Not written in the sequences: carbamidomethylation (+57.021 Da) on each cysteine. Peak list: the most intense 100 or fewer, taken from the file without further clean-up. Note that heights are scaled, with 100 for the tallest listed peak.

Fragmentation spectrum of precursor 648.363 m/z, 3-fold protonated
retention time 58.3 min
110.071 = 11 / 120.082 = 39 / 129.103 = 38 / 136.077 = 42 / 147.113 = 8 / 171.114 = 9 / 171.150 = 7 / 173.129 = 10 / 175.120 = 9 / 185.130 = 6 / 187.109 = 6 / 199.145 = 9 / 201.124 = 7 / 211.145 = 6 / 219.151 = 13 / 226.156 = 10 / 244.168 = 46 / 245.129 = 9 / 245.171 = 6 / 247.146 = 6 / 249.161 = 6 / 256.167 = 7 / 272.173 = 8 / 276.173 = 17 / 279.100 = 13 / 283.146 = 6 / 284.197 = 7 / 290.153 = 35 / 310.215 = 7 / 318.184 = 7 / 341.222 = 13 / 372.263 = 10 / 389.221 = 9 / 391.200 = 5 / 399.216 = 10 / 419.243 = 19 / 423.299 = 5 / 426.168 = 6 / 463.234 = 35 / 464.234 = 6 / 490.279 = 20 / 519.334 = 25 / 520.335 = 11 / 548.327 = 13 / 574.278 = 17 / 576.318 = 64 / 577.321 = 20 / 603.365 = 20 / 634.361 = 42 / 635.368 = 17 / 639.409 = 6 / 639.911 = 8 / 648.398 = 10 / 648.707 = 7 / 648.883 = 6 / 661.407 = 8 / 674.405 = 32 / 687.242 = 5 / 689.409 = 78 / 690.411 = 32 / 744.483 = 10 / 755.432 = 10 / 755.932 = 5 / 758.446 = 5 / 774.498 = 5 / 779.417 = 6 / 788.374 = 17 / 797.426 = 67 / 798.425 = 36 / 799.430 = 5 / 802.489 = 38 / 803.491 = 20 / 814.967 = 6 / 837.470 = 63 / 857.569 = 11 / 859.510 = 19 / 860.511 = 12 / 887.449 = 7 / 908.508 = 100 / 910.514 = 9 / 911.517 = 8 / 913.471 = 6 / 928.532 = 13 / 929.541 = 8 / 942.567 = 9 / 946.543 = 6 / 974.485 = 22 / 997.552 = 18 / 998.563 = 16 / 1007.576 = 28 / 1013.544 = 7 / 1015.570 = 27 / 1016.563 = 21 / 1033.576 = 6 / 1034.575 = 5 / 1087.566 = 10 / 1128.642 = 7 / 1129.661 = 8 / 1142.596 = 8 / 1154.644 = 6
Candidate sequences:
1. (pyro)-QLTHLLIGSSLYDFKPK	99%
Chemical formula: C92H143N21O25
Cleavages seen: 13 of 16
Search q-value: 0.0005
Residues whose order the peaks leave open: Q1-H4
Fragment assignments: 147.113 y1, 244.168 y2, 372.263 y3, 519.334 y4, 634.361 y5, 797.426 y6, 399.216 y6^2, 910.514 y7, 997.552 y8, 463.234 b4, 576.318 b5, 689.409 b6, 802.489 b7, 859.510 b8, 946.543 b9, 1033.576 b10, 129.103 y1-18, 226.156 y2-18, 779.417 y6-18, 928.532 b9-18, 1015.570 b10-18, 1128.642 b11-18, 548.327 a5, 661.407 a6, 774.498 a7, 171.114 int(IG), 173.129 int(SL-28), 201.124 int(SL), 276.173 int(FK), 279.100 int(YD), 284.197 int(LIG), 391.200 int(DFK), 426.168 int(YDF), 110.071 immonium H, 120.082 immonium F, 136.077 immonium Y, 245.171 y2 13C, 464.234 b4 13C, 520.335 y4 13C, 577.321 b5 13C, 635.368 y5 13C, 690.411 b6 13C, 798.425 y6 13C, 799.430 y6 13C2, 803.491 b7 13C, 860.511 b8 13C, 911.517 y7 13C, 929.541 b9-18 13C, 998.563 y8 13C, 1034.575 b10 13C

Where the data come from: Digest: trypsin. Note that the data were acquired on Orbitrap Fusion Lumos with HCD fragmentation.